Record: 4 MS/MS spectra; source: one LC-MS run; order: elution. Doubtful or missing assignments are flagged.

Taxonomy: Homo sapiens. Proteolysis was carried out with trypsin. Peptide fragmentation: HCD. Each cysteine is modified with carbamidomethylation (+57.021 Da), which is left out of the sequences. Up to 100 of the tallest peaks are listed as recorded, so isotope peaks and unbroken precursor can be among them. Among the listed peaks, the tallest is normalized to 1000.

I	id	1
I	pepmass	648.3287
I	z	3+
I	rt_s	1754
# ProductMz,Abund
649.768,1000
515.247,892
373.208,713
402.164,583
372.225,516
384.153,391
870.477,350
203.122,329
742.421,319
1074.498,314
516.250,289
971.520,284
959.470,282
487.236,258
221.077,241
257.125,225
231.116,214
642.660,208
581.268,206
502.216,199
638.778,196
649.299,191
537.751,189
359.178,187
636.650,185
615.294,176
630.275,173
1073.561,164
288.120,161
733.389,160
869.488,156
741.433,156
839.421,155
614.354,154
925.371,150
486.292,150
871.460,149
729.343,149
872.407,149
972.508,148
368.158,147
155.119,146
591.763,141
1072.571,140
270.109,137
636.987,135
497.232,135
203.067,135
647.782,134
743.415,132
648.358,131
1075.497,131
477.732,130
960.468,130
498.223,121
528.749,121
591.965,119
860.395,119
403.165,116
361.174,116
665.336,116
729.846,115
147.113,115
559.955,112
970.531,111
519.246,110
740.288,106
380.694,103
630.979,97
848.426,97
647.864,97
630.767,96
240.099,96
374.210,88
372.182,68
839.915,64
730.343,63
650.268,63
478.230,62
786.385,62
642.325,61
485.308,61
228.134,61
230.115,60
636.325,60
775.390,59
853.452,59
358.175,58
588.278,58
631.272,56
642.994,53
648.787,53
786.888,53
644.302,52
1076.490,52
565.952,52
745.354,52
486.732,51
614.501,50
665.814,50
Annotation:
  147.113 y1
  373.208 y3
  486.292 y4
  614.354 y5
  742.421 y6
  870.477 y7
  971.520 y8
  1072.571 y9
  231.116 b2
  359.178 b3
  487.236 b4
  615.294 b5
  853.452 y7-17
  848.426 y14-17^2
  203.122 a2
  642.325 parent-18^3
  642.660 parent-17^3
  358.175 internal QQT
  374.210 y3 iso1
  642.994 parent-17^3 iso1
What it could be:
1) VMQQQQQTTQQQLPQ(deam)K (weak)
2) VMQQQQQTTQQQ(deam)LPQK (very weak)
3) VMQQQQQTTQQ(deam)QLPQK (very weak)
Organism: Homo sapiens

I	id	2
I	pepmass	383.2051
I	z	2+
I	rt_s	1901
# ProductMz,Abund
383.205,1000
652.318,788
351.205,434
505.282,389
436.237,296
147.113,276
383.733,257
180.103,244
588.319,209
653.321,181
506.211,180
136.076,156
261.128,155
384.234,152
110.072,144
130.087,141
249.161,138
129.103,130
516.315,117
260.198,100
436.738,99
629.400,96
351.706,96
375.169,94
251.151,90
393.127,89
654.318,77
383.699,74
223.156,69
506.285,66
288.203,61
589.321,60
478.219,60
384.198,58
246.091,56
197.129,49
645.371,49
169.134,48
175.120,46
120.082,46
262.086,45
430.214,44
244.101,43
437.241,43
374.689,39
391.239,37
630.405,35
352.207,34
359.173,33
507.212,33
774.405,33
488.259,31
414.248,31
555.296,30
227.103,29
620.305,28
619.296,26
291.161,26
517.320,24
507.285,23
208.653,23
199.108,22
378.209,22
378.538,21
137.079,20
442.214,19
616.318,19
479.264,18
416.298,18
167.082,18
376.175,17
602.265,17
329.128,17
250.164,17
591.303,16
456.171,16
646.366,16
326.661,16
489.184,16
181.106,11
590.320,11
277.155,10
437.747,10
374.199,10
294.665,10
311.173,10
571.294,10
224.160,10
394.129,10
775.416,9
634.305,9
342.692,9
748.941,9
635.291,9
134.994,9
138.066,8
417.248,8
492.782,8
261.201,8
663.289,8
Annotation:
  147.113 y1
  260.198 y2
  391.239 y3
  505.282 y4
  652.318 y5
  326.661 y5^2
  261.128 b2
  375.169 b3
  506.211 b4
  619.296 b5
  129.103 y1-18
  130.087 y1-17
  488.259 y4-17
  588.319 y5-64
  635.291 y5-17
  294.665 y5-64^2
  197.129 b2-64
  311.173 b3-64
  442.214 b4-64
  489.184 b4-17
  555.296 b5-64
  602.265 b5-17
  478.219 a4
  591.303 a5
  351.205 parent-64^2
  374.199 parent-18^2
  374.689 parent-17^2
  383.205 parent^2
  246.091 internal NM
  262.086 internal M(ox)N
  359.173 internal NMI
  393.127 internal M(ox)NM
  261.201 y2 iso1
  351.706 parent-64^2 iso1
  352.207 parent-64^2 iso2
  376.175 b3 iso1
  394.129 internal M(ox)NM iso1
  506.285 y4 iso1
  507.212 b4 iso1
  507.285 y4 iso2
  589.321 y5-64 iso1
  590.320 y5-64 iso2
  653.321 y5 iso1
  654.318 y5 iso2
What it could be:
1) IM(ox)NMIK (very strong)
Theoretical neutral mass: 764.3925 Da
Bond coverage: 5 of 5
Organism: Homo sapiens
Residues whose order the peaks leave open: none

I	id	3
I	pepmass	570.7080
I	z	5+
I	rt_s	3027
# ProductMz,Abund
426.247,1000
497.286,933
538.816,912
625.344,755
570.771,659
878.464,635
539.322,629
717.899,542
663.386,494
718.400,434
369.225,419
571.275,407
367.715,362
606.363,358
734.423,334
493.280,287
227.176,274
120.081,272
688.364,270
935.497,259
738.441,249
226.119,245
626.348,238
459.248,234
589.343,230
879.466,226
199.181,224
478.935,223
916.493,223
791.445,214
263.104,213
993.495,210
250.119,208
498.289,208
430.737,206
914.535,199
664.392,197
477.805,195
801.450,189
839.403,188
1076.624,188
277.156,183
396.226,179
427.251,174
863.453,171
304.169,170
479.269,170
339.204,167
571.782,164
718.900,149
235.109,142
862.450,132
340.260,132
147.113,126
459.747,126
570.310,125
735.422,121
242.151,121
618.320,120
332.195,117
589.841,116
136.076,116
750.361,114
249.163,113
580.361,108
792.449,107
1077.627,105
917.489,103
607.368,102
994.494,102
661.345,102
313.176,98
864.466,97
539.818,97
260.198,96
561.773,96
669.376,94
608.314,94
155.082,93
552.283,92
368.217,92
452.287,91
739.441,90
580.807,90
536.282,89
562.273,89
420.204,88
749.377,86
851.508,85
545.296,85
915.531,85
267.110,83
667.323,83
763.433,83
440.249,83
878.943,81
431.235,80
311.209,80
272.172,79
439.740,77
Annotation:
  272.172 y2
  369.225 y3
  426.247 y4
  497.286 y5
  625.344 y6
  313.176 y6^2
  851.508 y8
  1076.624 y11
  538.816 y11^2
  589.343 y12^2
  267.110 b2
  493.280 b4
  606.363 b5
  663.386 b6
  332.195 b6^2
  734.423 b7
  367.715 b7^2
  791.445 b8
  396.226 b8^2
  439.740 b9^2
  935.497 b10
  545.296 b12^2
  580.807 b13^2
  608.314 y6-17
  430.737 b9-18^2
  459.248 b10-18^2
  536.282 b12-18^2
  878.943 b19-17^2
  155.082 internal GP
  199.181 internal LL-28
  226.119 internal PGA
  227.176 internal LL
  242.151 internal LQ
  339.204 internal PGAL
  340.260 internal LLL
  452.287 internal PGALL
  368.217 b7^2 iso1
  427.251 y4 iso1
  431.235 b9-18^2 iso1
  459.747 b10-18^2 iso1
  498.289 y5 iso1
  539.322 y11^2 iso1
  589.841 y12^2 iso1
  607.368 b5 iso1
  626.348 y6 iso1
  664.392 b6 iso1
  735.422 b7 iso1
  792.449 b8 iso1
  1077.627 y11 iso1
What it could be:
1) HELLLGAGSGPGAGQQQATPGALLQAGPPR (very strong)
Theoretical neutral mass: 2848.4944 Da
Bond coverage: 18 of 29
Organism: Homo sapiens
Residues whose order the peaks leave open: H1-E2, P11-G12, G14-A18, P20-A22, P29-R30

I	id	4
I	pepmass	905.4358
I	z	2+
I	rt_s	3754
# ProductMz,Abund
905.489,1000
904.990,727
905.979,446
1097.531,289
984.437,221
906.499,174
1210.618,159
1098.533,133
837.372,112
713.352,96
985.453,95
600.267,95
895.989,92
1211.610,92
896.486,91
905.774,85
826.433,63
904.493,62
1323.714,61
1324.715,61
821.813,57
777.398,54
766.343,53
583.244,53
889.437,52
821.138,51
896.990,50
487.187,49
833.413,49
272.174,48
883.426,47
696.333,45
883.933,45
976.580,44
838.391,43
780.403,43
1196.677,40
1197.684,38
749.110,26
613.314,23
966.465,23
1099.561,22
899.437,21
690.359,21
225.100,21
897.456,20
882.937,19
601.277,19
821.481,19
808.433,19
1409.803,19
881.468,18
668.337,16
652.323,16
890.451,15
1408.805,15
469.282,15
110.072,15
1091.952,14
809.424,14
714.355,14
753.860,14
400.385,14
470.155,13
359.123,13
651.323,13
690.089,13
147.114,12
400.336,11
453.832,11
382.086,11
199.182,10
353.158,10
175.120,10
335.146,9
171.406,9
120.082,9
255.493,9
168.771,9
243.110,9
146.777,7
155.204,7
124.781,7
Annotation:
  175.120 y1
  272.174 y2
  651.323 y5
  766.343 y6
  837.372 y7
  984.437 y8
  1097.531 y9
  1210.618 y10
  1323.714 y11
  359.123 b3
  487.187 b4
  600.267 b5
  713.352 b6
  826.433 b7
  470.155 b4-17
  583.244 b5-17
  696.333 b6-17
  808.433 b7-18
  243.110 internal NQ
  469.282 internal NQLI
  120.082 imm F
  714.355 b6 iso1
  1098.533 y9 iso1
  1324.715 y11 iso1
What it could be:
1) N(deam)ENQLIIFADDTYPR (weak)
2) NEN(deam)QLIIFADDTYPR (weak)
Organism: Homo sapiens